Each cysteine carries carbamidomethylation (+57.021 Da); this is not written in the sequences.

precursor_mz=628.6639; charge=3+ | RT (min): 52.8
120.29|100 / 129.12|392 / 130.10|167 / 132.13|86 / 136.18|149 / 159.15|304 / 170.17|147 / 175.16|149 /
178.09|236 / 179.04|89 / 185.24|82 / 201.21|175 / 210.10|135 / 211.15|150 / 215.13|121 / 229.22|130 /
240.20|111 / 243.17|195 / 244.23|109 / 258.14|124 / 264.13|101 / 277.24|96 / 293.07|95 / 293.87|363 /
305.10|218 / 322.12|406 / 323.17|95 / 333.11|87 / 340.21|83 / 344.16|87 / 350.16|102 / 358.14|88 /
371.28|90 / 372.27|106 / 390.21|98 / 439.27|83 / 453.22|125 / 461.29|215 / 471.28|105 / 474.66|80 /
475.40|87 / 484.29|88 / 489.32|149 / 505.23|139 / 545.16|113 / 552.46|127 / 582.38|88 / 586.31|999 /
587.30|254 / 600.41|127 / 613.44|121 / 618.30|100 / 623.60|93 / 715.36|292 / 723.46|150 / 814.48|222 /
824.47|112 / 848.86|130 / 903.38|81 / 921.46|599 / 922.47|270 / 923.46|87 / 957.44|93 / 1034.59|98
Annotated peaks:
ion	m/z
y1 +R	175.16
y5	600.41
y7 +DV	814.48
b2 +EI	243.17
b6	715.36
b8 +QN	957.44
y5-H2O	582.38
a2	215.13
b4-H2O or y4-NH3	484.29
Likeliest peptide: EICVRGQNLDVVQTPR
Reliability: 0.98
Modified residues: only the fixed ones
Monoisotopic mass: 1882.9683 Da
Intensity explained: 13%

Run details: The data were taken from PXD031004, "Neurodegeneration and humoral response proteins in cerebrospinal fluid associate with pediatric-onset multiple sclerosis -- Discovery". Material from Homo sapiens was analysed. The sample: material: cerebrospinal fluid; time: first demyelinating attack. Cleavage enzyme: trypsin. Data were collected on Orbitrap Fusion. Fragments were measured at unit resolution, so match them within 0.5 m/z.